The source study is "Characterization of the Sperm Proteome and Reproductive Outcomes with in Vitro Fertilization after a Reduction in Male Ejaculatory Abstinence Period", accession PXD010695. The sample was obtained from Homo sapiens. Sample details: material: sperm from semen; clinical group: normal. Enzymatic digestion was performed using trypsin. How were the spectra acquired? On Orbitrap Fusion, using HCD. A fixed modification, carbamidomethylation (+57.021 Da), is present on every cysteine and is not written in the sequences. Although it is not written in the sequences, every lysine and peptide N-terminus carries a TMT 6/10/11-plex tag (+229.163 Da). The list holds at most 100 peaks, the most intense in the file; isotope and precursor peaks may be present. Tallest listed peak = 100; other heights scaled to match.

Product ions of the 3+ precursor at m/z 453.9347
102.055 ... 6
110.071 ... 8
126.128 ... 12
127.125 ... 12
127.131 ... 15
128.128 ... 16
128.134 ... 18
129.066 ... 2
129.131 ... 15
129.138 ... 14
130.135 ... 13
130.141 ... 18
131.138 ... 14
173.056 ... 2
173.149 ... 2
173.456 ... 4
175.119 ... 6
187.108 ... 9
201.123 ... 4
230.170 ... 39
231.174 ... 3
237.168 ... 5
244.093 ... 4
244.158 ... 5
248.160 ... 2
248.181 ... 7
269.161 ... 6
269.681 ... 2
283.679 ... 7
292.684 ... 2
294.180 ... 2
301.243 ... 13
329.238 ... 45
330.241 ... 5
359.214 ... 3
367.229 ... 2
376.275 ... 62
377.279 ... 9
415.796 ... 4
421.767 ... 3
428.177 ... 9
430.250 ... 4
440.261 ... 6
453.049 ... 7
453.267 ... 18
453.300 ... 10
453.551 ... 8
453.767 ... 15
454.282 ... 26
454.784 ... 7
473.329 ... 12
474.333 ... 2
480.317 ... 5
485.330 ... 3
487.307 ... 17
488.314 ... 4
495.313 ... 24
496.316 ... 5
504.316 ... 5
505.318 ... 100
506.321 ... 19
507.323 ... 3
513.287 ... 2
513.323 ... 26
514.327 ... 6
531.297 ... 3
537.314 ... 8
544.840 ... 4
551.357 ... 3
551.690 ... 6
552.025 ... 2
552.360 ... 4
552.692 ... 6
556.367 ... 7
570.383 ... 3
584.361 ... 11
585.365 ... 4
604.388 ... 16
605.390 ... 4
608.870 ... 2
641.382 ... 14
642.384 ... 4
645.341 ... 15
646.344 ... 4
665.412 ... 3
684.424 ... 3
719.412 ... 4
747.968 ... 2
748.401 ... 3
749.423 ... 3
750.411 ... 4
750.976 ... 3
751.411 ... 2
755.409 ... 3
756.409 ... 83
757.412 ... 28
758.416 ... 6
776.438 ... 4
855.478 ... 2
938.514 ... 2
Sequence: VPSAGDVEK - 99%
Modified residues: only the fixed ones; Chemical formula: C54[13C]8H104N12[15N]2O19; Calculated mass: 1358.7811 Da; Protein: Mitochondrial import receptor subunit TOM34 (TOMM34, Q15785); Residues: 184-192; Residues whose order the peaks leave open: P2-S3
Assignments: 102.055 [immonium E] | 126.128 [reporter ion] | 127.125 [reporter ion] | 127.131 [reporter ion] | 128.128 [reporter ion] | 128.134 [reporter ion] | 129.066 [int(AG)] | 129.131 [reporter ion] | 129.138 [reporter ion] | 130.135 [reporter ion] | 130.141 [reporter ion] | 131.138 [reporter ion] | 173.056 [int(GD)] | 230.170 [intact tag] | 231.174 [intact tag 13C] | 244.093 [int(AGD)] | 244.158 [y2-H2O++] | 294.180 [y3-NH3++] | 301.243 [a1] | 329.238 [b1] | 330.241 [b1 13C] | 376.275 [y1] | 377.279 [y1 13C] | 428.177 [int(PSAGD)] | 485.330 [a3] | 487.307 [y2-H2O] | 488.314 [y2-H2O 13C] | 495.313 [b3-H2O] | 496.316 [b3-H2O 13C] | 505.318 [y2] | 506.321 [y2 13C] | 507.323 [y2 13C2] | 513.323 [b3] | 514.327 [b3 13C] | 556.367 [a4] | 584.361 [b4] | 585.365 [b4 13C] | 604.388 [y3] | 605.390 [y3 13C] | 641.382 [b5] | 642.384 [b5 13C] | 719.412 [y4] | 756.409 [b6] | 757.412 [b6 13C] | 758.416 [b6 13C2] | 776.438 [y5] | 855.478 [b7]